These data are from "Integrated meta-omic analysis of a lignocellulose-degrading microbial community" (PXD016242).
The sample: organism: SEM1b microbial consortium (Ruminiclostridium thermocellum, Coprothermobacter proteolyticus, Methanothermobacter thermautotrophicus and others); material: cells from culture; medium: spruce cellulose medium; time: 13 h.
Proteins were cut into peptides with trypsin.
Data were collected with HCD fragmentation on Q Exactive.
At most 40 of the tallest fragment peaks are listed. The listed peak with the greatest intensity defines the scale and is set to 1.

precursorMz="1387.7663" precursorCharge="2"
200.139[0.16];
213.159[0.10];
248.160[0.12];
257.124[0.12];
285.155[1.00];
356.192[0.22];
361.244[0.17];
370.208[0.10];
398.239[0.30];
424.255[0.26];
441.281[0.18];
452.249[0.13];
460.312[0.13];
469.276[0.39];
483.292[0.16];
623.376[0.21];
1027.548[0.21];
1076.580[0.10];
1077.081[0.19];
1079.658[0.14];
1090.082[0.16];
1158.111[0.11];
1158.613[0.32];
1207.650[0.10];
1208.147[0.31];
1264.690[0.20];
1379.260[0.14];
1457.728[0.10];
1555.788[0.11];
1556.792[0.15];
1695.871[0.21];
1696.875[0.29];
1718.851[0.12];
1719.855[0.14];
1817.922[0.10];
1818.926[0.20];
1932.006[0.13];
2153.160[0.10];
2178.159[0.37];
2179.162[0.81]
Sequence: GQVLAKPGSIKPHTYFEAQVYVLTK (90%)
Modifications: none
Formula: C130H204N32O35
Theoretical neutral mass: 2773.5167 Da
Intensity explained: 66%
Cleavages seen: 9 of 24
Organism: Acetivibrio thermocellus
Order not fixed by the main ion series: G1-V3, P7-K11, P12-V20, T24-K25
Labelled peaks: y2 (248.160), y3 (361.244), y4 (460.312), y5 (623.376), y14 (1695.871), y19 (2178.159), b3 (285.155), b4 (398.239), b5 (469.276), b11 (1079.658), b20^2+ (1076.580), b21^2+ (1158.111), b22^2+ (1207.650), b5-NH3 (452.249), a5 (441.281), precursor-NH3^2+ (1379.260), int AK (200.139), int VL (213.159), int KPGS (370.208), int PGSIK (483.292), b20^2+ isotope (1077.081), y14 isotope (1696.875), y19 isotope (2179.162)